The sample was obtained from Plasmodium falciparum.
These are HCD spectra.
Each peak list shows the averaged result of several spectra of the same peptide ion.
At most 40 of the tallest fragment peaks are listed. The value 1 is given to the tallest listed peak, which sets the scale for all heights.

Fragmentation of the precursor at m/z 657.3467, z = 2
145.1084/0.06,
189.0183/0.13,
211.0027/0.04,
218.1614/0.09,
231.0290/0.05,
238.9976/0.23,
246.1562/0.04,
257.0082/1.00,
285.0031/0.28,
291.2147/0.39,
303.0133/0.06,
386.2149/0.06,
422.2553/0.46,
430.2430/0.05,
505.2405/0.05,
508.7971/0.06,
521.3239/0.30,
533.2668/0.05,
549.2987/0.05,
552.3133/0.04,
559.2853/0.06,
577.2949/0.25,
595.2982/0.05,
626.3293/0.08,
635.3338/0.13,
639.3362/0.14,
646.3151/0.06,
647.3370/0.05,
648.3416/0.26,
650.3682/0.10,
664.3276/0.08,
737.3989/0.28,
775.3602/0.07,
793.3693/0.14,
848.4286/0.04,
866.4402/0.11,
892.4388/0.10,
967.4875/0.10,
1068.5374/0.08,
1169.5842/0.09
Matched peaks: y1 291.21; y2 422.26; y3 521.32; y4 650.37; y5 737.40; y6 866.44; y7 967.49; y8 1068.54; b1 246.16; b4 577.29; b5 664.33; b6 793.37; b7 892.44; y6-H2O 848.43; b3-H2O 430.24; b4-H2O 559.29; b5-H2O 646.32; b6-H2O 775.36; a1 218.16; a4 549.30; p-H2O++ 648.34; intact tag 145.11
Assignment: [iTRAQ4plex]-TTTESEVMK[iTRAQ4plex] (0.99)
Modified residues: an iTRAQ 4-plex tag on the N-terminus and an iTRAQ 4-plex tag on K9
Molecular formula: C49[13C]6H96N12[15N]2O20S
Explained intensity: 55%
Cleavages seen: 8 of 8
Order taken from the database: none